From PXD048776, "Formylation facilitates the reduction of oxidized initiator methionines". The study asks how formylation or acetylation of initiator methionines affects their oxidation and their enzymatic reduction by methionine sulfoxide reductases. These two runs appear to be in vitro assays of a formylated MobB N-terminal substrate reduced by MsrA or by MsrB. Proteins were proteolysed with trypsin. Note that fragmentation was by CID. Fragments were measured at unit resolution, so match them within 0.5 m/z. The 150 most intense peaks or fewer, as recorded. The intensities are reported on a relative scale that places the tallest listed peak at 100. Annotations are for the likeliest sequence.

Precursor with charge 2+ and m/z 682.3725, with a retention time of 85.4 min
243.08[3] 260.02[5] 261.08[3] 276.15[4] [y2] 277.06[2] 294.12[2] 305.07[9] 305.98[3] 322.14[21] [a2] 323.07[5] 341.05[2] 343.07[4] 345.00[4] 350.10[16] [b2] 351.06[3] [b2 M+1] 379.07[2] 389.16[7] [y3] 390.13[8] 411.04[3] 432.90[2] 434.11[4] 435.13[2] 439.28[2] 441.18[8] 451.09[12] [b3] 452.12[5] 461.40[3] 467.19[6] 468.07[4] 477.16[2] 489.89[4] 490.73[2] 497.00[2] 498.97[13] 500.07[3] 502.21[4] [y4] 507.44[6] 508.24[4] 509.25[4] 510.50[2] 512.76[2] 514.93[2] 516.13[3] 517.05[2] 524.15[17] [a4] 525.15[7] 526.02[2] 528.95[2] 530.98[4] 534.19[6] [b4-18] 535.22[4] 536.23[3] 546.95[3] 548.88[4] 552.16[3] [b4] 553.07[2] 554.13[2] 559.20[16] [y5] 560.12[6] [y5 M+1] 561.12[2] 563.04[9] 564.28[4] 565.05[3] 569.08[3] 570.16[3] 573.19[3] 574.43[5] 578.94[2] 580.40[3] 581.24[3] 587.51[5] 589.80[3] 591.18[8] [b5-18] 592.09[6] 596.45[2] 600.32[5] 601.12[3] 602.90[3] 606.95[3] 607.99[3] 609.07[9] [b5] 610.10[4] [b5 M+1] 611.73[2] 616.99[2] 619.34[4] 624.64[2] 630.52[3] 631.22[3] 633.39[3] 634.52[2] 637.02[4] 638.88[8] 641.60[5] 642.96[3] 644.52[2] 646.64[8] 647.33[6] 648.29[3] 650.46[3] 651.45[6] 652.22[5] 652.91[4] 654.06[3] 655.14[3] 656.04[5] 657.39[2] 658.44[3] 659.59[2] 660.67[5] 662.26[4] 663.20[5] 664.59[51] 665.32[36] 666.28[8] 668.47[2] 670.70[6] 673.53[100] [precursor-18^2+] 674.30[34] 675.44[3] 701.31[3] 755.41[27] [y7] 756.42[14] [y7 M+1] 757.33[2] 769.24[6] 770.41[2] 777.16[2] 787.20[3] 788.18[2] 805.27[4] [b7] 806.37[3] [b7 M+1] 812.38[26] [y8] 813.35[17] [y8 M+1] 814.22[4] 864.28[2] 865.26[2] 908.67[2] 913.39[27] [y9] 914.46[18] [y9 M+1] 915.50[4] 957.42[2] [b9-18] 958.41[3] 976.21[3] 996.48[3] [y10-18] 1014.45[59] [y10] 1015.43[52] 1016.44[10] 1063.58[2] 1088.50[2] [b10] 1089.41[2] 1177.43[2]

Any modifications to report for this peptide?
No modifications to list.

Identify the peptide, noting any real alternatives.
  WYTTGPVGLLTR (almost certain, 99%)

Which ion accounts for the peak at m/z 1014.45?
You are looking at y10 at m/z 1014.45, which corresponds to the last 10 residues (TTGPVGLLTR), charge 1+.

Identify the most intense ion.
The signal at m/z 673.53 is annotated precursor-18^2+: the whole peptide after loss of water.